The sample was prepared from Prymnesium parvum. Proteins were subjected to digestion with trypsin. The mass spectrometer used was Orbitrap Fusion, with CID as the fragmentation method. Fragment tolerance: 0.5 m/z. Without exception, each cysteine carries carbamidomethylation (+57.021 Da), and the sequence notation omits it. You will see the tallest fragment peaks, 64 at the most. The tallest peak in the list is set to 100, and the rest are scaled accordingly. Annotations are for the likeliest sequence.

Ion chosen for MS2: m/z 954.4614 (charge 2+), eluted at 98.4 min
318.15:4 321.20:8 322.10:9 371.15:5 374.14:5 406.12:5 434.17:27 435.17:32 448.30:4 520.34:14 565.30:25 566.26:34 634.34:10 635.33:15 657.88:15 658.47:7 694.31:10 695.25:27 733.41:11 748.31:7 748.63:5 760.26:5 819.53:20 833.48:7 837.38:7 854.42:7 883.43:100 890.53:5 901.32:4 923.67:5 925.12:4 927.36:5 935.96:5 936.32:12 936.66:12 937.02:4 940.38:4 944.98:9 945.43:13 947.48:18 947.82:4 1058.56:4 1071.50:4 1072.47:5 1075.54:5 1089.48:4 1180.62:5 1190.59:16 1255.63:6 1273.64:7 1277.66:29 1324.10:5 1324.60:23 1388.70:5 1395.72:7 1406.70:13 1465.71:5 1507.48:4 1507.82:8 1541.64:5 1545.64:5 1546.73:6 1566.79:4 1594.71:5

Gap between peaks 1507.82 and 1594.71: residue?
A gap of 86.89 fits serine (S), residue mass 87.03.

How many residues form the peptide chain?
18 residues long.

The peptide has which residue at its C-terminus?
Lysine, i.e. K.

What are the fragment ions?
ion	m/z
y4	520.34
y5	635.33
y6	748.31
y7	819.53
y8	890.53
y9	947.48
y10	1075.54
y11	1190.59
y12	1277.66
y13	1406.70
y14	1507.82
y15	1594.71
y16^2	854.42
b8	833.48
b11	1089.48
b13	1273.64
y10-NH3	1058.56
b11-H2O	1071.50
b11-NH3	1072.47
b13-H2O	1255.63
precursor-H2O^2	945.43

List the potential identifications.
LSLSTESDQGAALDELMK
Confidence in the match: high